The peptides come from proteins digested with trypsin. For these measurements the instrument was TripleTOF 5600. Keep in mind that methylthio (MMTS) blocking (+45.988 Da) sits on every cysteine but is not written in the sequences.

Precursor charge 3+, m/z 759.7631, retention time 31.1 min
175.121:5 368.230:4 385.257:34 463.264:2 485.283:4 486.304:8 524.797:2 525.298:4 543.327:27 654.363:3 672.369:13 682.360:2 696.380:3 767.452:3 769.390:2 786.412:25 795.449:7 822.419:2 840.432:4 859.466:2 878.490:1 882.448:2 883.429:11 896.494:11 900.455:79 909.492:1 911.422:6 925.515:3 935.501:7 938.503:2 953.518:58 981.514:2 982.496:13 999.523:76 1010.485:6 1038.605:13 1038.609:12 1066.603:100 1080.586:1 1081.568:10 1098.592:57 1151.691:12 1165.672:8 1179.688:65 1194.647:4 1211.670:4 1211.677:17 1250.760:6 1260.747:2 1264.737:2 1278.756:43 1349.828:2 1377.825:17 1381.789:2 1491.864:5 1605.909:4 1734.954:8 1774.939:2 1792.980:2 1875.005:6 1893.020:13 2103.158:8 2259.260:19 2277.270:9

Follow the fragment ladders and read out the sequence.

A precursor at m/z 759.7631 with charge 3+ means a neutral mass of 2276.267 Da.

y ladder (C-terminus first), start = water + proton (19.018):
y1 175.121: +156.103 = R
y3 385.257: +210.136 = tentatively L/I + P, order unknown
y4 486.304: +101.047 = T
y5 543.327: +57.023 = G
y6 672.369: +129.042 = E
y7 786.412: +114.043 = N
y8 900.455: +114.043 = N
y9 999.523: +99.068 = V
y10 1098.592: +99.069 = V
y11 1211.677: +113.085 = L/I
y13 1381.789: +170.112 = tentatively A + V, or G + L/I, order unknown
Remainder from the last y ion to MH+: 895.49 = unidentified residues

b ions read from the N-terminal end; the starting point is a proton (1.007):
b(n) 485.283: +484.276 = unidentified residues
b(n) 696.380: +211.097 = tentatively N + P, order unknown
b(n) 795.449: +99.069 = V
b(n) 896.494: +101.045 = T
b(n) 953.518: +57.024 = G
b(n) 1066.603: +113.085 = L/I
b(n) 1179.688: +113.085 = L/I
b(n) 1278.756: +99.068 = V
b(n) 1377.825: +99.069 = V
b(n) 1491.864: +114.039 = N
b(n) 1605.909: +114.045 = N
b(n) 1734.954: +129.045 = E
b(n) 1893.020: +158.066 = tentatively A + S, or G + T, order unknown
b(n) 2103.158: +210.138 = tentatively L/I + P, order unknown
From the last b ion to the whole peptide (MH+, less water): 156.11 = R

The steps fix <484.276><211.097>VTGLLVVNNEGT<210.138>R, where a mass stands for residues that they leave open. I and L are not distinguished.

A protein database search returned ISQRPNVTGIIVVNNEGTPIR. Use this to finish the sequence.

The gap of 484.276 is ISQR, calculated 484.276.
The gap of 211.097 is PN, calculated 211.096.
The gap of 210.138 is PI, calculated 210.137.
Calculated mass 2276.260 Da; observed 2276.267 Da.

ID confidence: confident
Peak annotations: 175.121 y(1)+, 368.230 y(3)-NH3+, 385.257 y(3)+, 485.283 b(4)+, 486.304 y(4)+, 524.797 b(10)-H2O++, 543.327 y(5)+, 654.363 y(6)-H2O+, 672.369 y(6)+, 696.380 b(6)+, 767.452 a(7)+, 769.390 y(7)-NH3+, 786.412 y(7)+, 795.449 b(7)+, 859.466 b(16)-NH3++, 878.490 b(8)-H2O+, 882.448 y(8)-H2O+, 883.429 y(8)-NH3+, 896.494 b(8)+, 900.455 y(8)+, 925.515 a(9)+, 935.501 b(9)-H2O+, 938.503 b(18)-NH3++, 953.518 b(9)+, 981.514 y(9)-H2O+, 982.496 y(9)-NH3+, 999.523 y(9)+, 1038.609 a(10)+, 1066.603 b(10)+, 1080.586 y(10)-H2O+, 1081.568 y(10)-NH3+, 1098.592 y(10)+, 1151.691 a(11)+, 1179.688 b(11)+, 1194.647 y(11)-NH3+, 1211.677 y(11)+, 1250.760 a(12)+, 1260.747 b(12)-H2O+, 1278.756 b(12)+, 1349.828 a(13)+, 1377.825 b(13)+, 1381.789 y(13)+, 1491.864 b(14)+, 1605.909 b(15)+, 1734.954 b(16)+, 1774.939 b(17)-NH3+, 1792.980 y(17)+, 1875.005 b(18)-H2O+, 1893.020 b(18)+, 2103.158 b(20)+, 2277.270 precursor+